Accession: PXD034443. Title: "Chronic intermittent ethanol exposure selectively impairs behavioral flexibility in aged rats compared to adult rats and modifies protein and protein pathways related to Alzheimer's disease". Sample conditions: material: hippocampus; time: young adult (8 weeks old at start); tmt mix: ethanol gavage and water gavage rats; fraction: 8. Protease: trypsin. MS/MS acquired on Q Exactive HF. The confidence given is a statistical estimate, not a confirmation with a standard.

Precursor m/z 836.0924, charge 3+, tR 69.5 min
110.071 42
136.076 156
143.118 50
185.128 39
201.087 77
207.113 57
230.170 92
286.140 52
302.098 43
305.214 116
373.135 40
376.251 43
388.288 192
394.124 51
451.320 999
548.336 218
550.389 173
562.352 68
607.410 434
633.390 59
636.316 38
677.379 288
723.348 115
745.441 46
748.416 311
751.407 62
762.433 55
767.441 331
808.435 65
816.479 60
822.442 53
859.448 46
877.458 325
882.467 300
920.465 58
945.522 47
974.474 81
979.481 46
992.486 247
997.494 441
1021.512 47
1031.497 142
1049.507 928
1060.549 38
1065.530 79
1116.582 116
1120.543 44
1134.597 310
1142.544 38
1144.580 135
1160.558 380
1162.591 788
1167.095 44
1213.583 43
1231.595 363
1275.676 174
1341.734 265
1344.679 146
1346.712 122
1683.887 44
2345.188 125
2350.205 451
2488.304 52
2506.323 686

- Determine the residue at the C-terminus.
  Residue: lysine (K).

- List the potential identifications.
  DK[TMTpro]EAEDGIIAYDDC[Carbamidomethyl]GVK[TMTpro] - 99%

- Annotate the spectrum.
  136.076 -> imm(Y), 185.128 -> internal IA, 201.087 -> internal EA, 286.140 -> internal DGI, 302.098 -> internal EDG, 305.214 -> tag ion, 373.135 -> internal AEDG, 394.124 -> internal YDD, 451.320 -> y1, 548.336 -> b2, 550.389 -> y2, 562.352 -> internal K[TMTpro]E, 607.410 -> y3, 633.390 -> internal K[TMTpro]EA, 677.379 -> b3, 748.416 -> b4, 762.433 -> internal K[TMTpro]EAE, 767.441 -> y4, 859.448 -> b5-H2O, 877.458 -> b5, 882.467 -> y5, 974.474 -> b6-H2O, 979.481 -> y6-H2O, 992.486 -> b6, 997.494 -> y6, 1021.512 -> a7, 1031.497 -> b7-H2O, 1049.507 -> b7, 1134.597 -> a8, 1142.544 -> y7-H2O, 1144.580 -> b8-H2O, 1160.558 -> y7, 1162.591 -> b8, 1213.583 -> y8-H2O, 1231.595 -> y8, 1275.676 -> b9, 1344.679 -> y9, 1346.712 -> b10

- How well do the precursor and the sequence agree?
  Theoretical m/z = 836.0924, thus error = 0.0 ppm.

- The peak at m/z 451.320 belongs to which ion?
  The peak at m/z 451.320 belongs to y1, i.e. the last residue (K), charge 1+.

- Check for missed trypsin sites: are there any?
  Yes, 1; the enzyme did not cut after K2.